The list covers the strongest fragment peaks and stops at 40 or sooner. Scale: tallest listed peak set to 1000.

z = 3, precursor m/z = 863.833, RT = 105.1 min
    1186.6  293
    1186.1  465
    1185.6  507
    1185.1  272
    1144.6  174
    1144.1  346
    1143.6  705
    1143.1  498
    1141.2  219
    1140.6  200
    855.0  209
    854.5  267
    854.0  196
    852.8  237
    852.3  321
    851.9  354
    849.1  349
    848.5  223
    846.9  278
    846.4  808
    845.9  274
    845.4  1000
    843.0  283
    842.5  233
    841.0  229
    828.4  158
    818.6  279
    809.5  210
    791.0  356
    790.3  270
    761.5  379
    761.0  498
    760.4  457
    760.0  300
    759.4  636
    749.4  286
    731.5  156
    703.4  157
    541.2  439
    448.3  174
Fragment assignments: 731.5 [y6] | 703.4 [y9++ +K[iTRAQ8plex]IE] | 760.0 [y10++ +I] | 1140.6 [y14++] | 761.0 [y14+++] | 809.5 [b9++] | 842.5 [y7-H2O]
First choice: HGDSLK[iTRAQ8plex]EIK[iTRAQ8plex]IEISELNR (possible)
Observed mass: 2588.477 Da

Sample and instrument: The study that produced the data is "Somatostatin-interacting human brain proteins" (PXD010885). This sample is of Homo sapiens origin. The sample: material: brain frontal lobe extract; clinical group: non-dementia postmortem; extract: streptavidin affinity capture eluate with biotinylated somatostatin peptide baits; mixed baits: SST28, SST14, SST14Δ7–10 control. Proteins were cut into peptides with trypsin. The instrument was Orbitrap Fusion ETD, and the fragmentation method was CID. Fragment m/z values are accurate only to about 0.5.